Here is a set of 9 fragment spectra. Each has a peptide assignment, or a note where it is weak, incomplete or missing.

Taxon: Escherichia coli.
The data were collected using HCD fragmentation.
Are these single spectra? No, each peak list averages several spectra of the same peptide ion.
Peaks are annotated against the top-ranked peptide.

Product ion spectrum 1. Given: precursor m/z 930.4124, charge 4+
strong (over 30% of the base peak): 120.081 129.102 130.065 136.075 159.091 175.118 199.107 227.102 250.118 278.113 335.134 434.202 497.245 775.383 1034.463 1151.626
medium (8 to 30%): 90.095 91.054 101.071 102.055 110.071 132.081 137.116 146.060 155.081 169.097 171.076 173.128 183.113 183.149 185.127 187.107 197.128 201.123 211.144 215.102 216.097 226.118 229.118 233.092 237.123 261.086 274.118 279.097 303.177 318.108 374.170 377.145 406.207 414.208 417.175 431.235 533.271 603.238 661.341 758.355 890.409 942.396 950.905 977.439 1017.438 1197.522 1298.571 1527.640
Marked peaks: 278.113: b2, 335.134: b3, 434.202: b4, 533.271: b5, 261.086: b2-NH3, 318.108: b3-NH3, 417.175: b4-NH3, 250.118: a2, 406.207: a4, 374.170: internal PEF, 377.145: internal FGGD, 603.238: internal PEFGGD, 101.071: imm(Q), 102.055: imm(E), 120.081: imm(F), 136.075: imm(Y), 159.091: imm(W)
Hits:
1) NYGVVYDVTSWTDVLPEFGGDTYGSDN[+0.9840]FMQQRG, 60%

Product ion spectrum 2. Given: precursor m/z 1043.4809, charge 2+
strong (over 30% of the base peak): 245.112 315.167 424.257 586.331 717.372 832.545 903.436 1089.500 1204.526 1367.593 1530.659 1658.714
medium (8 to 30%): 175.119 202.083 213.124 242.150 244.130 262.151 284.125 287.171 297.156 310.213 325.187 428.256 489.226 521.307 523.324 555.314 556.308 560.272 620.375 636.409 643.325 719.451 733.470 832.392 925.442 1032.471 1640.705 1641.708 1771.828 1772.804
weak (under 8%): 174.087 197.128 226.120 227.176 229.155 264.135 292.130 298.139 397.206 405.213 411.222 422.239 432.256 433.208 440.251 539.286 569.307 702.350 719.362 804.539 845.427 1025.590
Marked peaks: 175.119: y1, 262.151: y2, 432.256: y4, 586.331: y6, 717.372: y7, 832.392: y8, 903.436: y9, 1032.471: y10, 1089.500: y11, 1204.526: y12, 1367.593: y13, 1530.659: y14, 1658.714: y15, 202.083: b2, 315.167: b3, 556.308: b5, 569.307: y6-NH3, 1640.705: y15-H2O, 297.156: b3-H2O, 298.139: b3-NH3, 411.222: b4-NH3, 539.286: b5-NH3, 702.350: b6-NH3, 174.087: a2, 287.171: a3, 227.176: internal LL, 242.150: internal LQ, 264.135: internal QY-CO, 292.130: internal QY, 325.187: internal PGGL, 405.213: internal LQY, 1641.708: y15-H2O iso1
Hits:
1) NSLLQYYDGEADMPGGLSR, 99%

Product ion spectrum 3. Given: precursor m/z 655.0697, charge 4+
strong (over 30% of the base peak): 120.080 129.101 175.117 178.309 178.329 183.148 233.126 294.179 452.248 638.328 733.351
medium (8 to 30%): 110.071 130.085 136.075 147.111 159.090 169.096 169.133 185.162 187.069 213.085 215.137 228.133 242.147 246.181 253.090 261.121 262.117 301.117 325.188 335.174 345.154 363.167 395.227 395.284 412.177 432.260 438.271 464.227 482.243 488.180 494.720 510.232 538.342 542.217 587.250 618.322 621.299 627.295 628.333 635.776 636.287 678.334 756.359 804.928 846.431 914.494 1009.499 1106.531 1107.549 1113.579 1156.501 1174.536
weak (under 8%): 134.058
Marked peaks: 147.111: y1, 246.181: y2, 432.260: y3, 618.322: y5, 733.351: y6, 846.431: y7, 1009.499: y8, 1106.531: y9, 587.250: b10(2+), 635.776: b11(2+), 756.359: b13(2+), 129.101: y1-H2O, 130.085: y1-NH3, 412.177: b4-H2O, 1156.501: b10-NH3, 488.180: internal DGEW, 110.071: imm(H), 120.080: imm(F), 136.075: imm(Y), 159.090: imm(W), 636.287: b11(2+) iso1, 1107.549: y9 iso1
Hits:
1) NDTVHDFTKDPIQPYIDGEWVK, 90%

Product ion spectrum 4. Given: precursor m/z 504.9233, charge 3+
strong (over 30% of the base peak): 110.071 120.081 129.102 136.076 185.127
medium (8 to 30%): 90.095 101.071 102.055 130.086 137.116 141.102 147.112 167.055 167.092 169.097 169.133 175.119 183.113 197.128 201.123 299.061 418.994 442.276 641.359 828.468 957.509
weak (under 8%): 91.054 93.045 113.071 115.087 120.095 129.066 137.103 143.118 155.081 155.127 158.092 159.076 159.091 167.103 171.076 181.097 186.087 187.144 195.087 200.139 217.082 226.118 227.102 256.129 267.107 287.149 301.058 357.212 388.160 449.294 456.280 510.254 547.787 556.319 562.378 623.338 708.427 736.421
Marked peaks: 175.119: y1, 442.276: y4, 556.319: y5, 828.468: y8, 957.509: y9, 547.787: y10(2+), 169.097: b2, 256.129: b3, 158.092: y1-NH3, 141.102: a2, 388.160: internal SYH, 102.055: imm(E), 110.071: imm(H), 136.076: imm(Y)
Hits:
1) PASYHEGSKNPVAR, 99%

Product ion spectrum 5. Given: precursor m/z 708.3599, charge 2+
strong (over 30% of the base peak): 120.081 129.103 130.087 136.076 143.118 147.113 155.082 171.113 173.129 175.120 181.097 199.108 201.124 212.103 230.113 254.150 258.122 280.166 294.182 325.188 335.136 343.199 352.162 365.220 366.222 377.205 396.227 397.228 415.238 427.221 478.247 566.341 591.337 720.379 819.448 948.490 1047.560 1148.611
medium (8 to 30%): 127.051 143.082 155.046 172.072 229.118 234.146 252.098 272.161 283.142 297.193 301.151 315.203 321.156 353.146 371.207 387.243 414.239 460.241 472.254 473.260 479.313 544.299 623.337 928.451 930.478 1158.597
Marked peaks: 175.120: y1, 155.082: b2, 254.150: b3, 325.188: b4, 297.193: a4
Hits:
1) PGVATTASPSSEVGR, 90%

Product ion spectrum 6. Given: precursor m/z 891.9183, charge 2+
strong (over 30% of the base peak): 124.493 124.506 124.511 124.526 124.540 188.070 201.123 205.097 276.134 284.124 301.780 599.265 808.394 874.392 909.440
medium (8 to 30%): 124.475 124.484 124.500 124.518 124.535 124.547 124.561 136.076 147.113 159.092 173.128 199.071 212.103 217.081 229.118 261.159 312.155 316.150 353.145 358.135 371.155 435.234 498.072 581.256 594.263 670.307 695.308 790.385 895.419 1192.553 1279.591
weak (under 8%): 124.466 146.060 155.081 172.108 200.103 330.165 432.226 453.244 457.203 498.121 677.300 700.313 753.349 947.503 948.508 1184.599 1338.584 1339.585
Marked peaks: 205.097: y1, 276.134: y2, 874.392: y8, 358.135: b3, 457.203: b4, 594.263: b5, 695.308: b6, 808.394: b7, 909.440: b8, 1192.553: b11, 1279.591: b12, 677.300: b6-H2O, 790.385: b7-H2O, 284.124: internal PGE, 312.155: internal ESL-H2O, 316.150: internal SLD, 330.165: internal ESL, 371.155: internal PGES, 453.244: internal HTLT, 599.265: internal PGESLD, 159.092: imm(W)
Hits:
1) N[+0.9840]NQVHTLTPGESLDAW, 70%
2) NN[+0.9840]QVHTLTPGESLDAW, 30%
These differ only in where the modification sits.

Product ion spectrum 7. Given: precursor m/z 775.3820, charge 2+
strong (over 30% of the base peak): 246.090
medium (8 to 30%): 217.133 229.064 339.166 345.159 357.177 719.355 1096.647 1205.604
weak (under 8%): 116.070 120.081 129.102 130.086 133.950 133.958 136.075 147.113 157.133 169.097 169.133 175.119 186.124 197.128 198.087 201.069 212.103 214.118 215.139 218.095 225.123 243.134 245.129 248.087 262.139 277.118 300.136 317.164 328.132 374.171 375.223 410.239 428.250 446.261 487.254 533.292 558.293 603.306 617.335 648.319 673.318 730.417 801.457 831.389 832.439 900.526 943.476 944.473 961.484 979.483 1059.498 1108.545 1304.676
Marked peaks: 147.113: y1, 262.139: y2, 375.223: y3, 446.261: y4, 533.292: y5, 648.319: y6, 719.355: y7, 832.439: y8, 961.484: y9, 1108.545: y10, 1205.604: y11, 603.306: y11(2+), 1304.676: y12, 246.090: b2, 345.159: b3, 129.102: y1-H2O, 130.086: y1-NH3, 428.250: y4-H2O, 943.476: y9-H2O, 229.064: b2-NH3, 328.132: b3-NH3, 218.095: a2, 317.164: a3, 169.133: internal VP-CO, 186.124: internal NV-CO, 197.128: internal VP, 214.118: internal NV, 215.139: internal Q[+0.9840]L-CO, 217.133: internal PF-CO, 243.134: internal Q[+0.9840]L, 245.129: internal PF, 277.118: internal FQ[+0.9840], 374.171: internal PFQ[+0.9840], 487.254: internal PFQ[+0.9840]L, 558.293: internal PFQ[+0.9840]LA, 673.318: internal PFQ[+0.9840]LAD, 120.081: imm(F), 944.473: y9-H2O iso1
Hits:
1) MNVPFQ[+0.9840]LADSALDK, 99%

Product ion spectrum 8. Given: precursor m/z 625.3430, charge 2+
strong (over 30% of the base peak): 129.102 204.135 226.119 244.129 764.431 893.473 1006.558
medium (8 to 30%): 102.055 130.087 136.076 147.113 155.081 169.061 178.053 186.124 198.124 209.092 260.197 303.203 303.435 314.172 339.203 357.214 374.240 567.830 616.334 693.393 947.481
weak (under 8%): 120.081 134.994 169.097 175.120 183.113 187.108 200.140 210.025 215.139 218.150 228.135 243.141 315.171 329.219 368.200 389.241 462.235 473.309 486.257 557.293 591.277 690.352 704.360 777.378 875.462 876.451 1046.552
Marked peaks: 147.113: y1, 204.135: y2, 303.203: y3, 374.240: y4, 473.309: y5, 693.393: y7, 764.431: y8, 893.473: y9, 1006.558: y10, 567.830: y11(2+), 244.129: b2, 357.214: b3, 486.257: b4, 557.293: b5, 777.378: b7, 876.451: b8, 947.481: b9, 1046.552: b10, 129.102: y1-H2O, 130.087: y1-NH3, 186.124: y2-H2O, 187.108: y2-NH3, 875.462: y9-H2O, 226.119: b2-H2O, 339.203: b3-H2O, 329.219: a3, 616.334: precursor-H2O(2+), 228.135: internal AVG, 314.172: internal IEA, 102.055: imm(E), 136.076: imm(Y)
Hits:
1) N[+0.9840]KIEAGYVAVGK, 99%

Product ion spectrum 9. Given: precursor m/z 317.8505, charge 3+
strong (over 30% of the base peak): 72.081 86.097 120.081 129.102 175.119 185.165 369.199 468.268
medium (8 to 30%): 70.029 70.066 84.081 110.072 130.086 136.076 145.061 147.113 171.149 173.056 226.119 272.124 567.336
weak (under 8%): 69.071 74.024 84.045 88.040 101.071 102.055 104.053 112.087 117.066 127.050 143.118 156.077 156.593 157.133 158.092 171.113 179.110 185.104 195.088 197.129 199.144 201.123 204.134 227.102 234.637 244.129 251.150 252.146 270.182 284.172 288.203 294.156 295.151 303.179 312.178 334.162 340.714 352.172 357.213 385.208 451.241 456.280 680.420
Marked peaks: 175.119: y1, 312.178: y2, 156.593: y2(2+), 369.199: y3, 185.104: y3(2+), 468.268: y4, 234.637: y4(2+), 567.336: y5, 284.172: y5(2+), 680.420: y6, 340.714: y6(2+), 173.056: b2, 272.124: b3, 385.208: b4, 158.092: y1-NH3, 295.151: y2-NH3, 352.172: y3-NH3, 451.241: y4-NH3, 88.040: a1, 145.061: a2, 244.129: a3, 357.213: a4, 171.149: internal VV-CO, 195.088: internal GH, 199.144: internal VV, 270.182: internal GVI, 294.156: internal VGH, 72.081: imm(V), 86.097: imm(L/I), 110.072: imm(H), 112.087: imm(R-NH3)
Hits:
1) N[+0.9840]GVIVVGHR, 99%